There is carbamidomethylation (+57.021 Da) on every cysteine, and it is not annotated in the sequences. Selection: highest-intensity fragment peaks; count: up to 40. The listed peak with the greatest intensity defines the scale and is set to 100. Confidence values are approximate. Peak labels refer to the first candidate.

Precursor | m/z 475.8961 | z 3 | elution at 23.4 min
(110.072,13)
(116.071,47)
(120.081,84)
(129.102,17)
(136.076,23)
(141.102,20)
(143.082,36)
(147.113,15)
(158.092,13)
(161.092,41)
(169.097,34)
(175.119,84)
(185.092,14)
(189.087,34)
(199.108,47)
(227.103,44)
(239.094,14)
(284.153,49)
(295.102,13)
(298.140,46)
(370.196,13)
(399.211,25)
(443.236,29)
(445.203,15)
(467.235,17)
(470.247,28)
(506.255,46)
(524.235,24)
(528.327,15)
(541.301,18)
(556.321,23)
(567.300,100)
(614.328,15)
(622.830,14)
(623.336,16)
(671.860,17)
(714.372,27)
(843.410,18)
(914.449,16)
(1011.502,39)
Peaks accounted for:
mz,ion
175.12,y(1)
399.21,y(3)
470.25,y(4)
567.30,y(5)
284.15,y(5)^2+
714.37,y(6)
843.41,y(7)
914.45,y(8)
1011.50,y(9)
506.26,y(9)^2+
189.09,b(2)
158.09,y(1)-NH3
161.09,a(2)
141.10,int. PA-CO
169.10,int. PA
199.11,int. TP
227.10,int. PE
298.14,int. EPA
524.24,int. PEPAE
110.07,H immonium
120.08,F immonium
Putative peptide: STPEPAEFPASHR, almost certain
Elemental formula: C62H92N18O21
Calculated monoisotopic mass: 1424.6684 Da
Bond coverage: 9 of 12
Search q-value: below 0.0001
Protein: Oxidoreductase (FRAAL3017, Q0RLE3)
Residues: 2-14
Taxon: Frankia alni

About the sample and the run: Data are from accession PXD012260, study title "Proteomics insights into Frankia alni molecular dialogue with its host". The sample is from Frankia alni ACN14a. Recorded for this sample: strain: ACN14a. Digestion protease: trypsin. Which instrument? Q Exactive.